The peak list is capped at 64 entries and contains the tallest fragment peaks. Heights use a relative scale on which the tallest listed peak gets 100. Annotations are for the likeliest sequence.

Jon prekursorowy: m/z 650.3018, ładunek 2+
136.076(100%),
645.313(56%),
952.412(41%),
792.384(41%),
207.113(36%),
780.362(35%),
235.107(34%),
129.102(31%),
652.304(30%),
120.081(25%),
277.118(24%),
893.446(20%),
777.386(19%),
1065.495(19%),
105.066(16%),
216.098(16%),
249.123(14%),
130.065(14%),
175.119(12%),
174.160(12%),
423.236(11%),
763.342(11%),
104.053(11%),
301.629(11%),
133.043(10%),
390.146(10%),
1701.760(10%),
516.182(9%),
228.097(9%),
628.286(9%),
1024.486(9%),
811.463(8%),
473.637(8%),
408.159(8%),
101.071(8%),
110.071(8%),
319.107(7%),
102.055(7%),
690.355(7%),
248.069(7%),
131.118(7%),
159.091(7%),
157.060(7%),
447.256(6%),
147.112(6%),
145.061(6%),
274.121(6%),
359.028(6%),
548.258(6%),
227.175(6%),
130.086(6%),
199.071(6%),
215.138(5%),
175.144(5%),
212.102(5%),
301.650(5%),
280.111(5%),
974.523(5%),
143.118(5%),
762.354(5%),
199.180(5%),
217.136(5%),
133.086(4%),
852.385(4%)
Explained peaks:
immonium Q: 101.071
immonium M: 104.053
immonium F: 120.081
immonium C(cam): 133.043
immonium Y: 136.076
y1: 175.119
a2: 207.113
internal PN: 212.102
b2: 235.107
internal LC[+57.0215]: 274.121
y4: 548.258
y5-NH3: 628.286
y5: 645.313
y6: 792.384
y7: 952.412
y8: 1065.495
Assignment: AYLC[+57.0215]FPNMQR
Probability correct: 0.99
Modifications: carbamidomethylation on C4
Formula: C57H86N16O15S2
Theoretical neutral mass: 1298.5900 Da
Matched intensity: 46%
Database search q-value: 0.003
Specificity: one end was not made by the enzyme
Residues the ladder does not order: A1-Y2, N7-Q9

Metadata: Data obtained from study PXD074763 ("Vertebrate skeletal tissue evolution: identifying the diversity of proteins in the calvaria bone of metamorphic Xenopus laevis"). Taxon: Xenopus laevis. Sample details: material: calvaria bone (frontoparietal); time: stage NF60 (metamorphic tadpole). The sample was digested using trypsin. Mass spectrometer: Q Exactive HF-X. Processing: isotope clusters collapsed and converted to charge 1; other peaks left as measured.